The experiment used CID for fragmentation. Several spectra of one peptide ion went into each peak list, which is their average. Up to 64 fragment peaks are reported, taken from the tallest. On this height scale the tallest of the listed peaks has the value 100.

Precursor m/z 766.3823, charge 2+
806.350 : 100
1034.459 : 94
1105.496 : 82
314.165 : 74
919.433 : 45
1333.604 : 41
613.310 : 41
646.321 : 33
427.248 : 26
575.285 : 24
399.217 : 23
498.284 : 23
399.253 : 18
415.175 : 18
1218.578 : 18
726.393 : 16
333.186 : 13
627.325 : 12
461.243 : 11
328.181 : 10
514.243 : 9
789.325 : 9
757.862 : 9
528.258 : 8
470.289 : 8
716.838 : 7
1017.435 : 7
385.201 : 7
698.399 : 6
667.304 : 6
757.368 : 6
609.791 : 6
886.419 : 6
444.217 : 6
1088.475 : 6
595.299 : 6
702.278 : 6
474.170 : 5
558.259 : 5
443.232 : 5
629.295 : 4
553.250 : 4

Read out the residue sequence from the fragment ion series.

Precursor m/z = 766.3823, charge = 2+, neutral mass = 1530.750 Da.

y series, read from the C-terminus, starting from water plus a proton (19.018):
y2 333.186: +314.168 = a gap consistent with K + W
y3 461.243: +128.057 = Q
y4 575.285: +114.042 = N
y5 646.321: +71.036 = A
y? 806.350: +160.029 = a gap consistent with C + G
y? 919.433: +113.083 = L/I
y? 1034.459: +115.026 = D
y? 1105.496: +71.037 = A
y? 1218.578: +113.082 = L/I
y? 1333.604: +115.026 = D
MH+ exceeds the last y ion by 198.15, corresponding to perhaps V + V

Beginning at a proton (1.007), read the b ions from the N-terminus:
b? 314.165: +313.158 = a stretch that the mass alone does not identify
b? 427.248: +113.083 = L/I
b? 498.284: +71.036 = A
b? 613.310: +115.026 = D
b? 726.393: +113.083 = L/I
b? 886.419: +160.026 = a gap consistent with C + G

The steps fix <198.15>DLADL<160.026>ANQ<314.168>, where a mass stands for residues that they leave open. Each L may be isoleucine.

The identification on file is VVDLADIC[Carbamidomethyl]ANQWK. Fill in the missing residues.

198.15: VV, 198.137 by calculation
160.026: C[Carbamidomethyl], 160.031 by calculation
314.168: WK, 314.174 by calculation
The whole peptide comes to 1530.750 Da, against 1530.750 measured.

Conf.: secure, 99%
Explained peaks: 806.350: y6, 1034.459: y8, 1105.496: y9, 314.165: b3, 919.433: y7, 1333.604: y11, 613.310: b6, 646.321: y5, 427.248: b4, 575.285: y4, 399.217: int(VDLA), 498.284: b5, 399.253: a4, 415.175: int(DLAD), 1218.578: y10, 726.393: b7, 333.186: y2, 461.243: y3, 328.181: int(VDL), 789.325: y6-NH3, 757.862: prec-NH3++, 470.289: a5, 716.838: y12++, 1017.435: y8-NH3, 698.399: a7, 667.304: y11++, 757.368: prec-H2O++, 609.791: y10++, 886.419: b8, 444.217: y3-NH3, 1088.475: y9-NH3, 595.299: b6-H2O, 474.170: int(C[Carbamidomethyl]ANQ), 558.259: y4-NH3, 443.232: y3-H2O, 629.295: y5-NH3, 553.250: y9++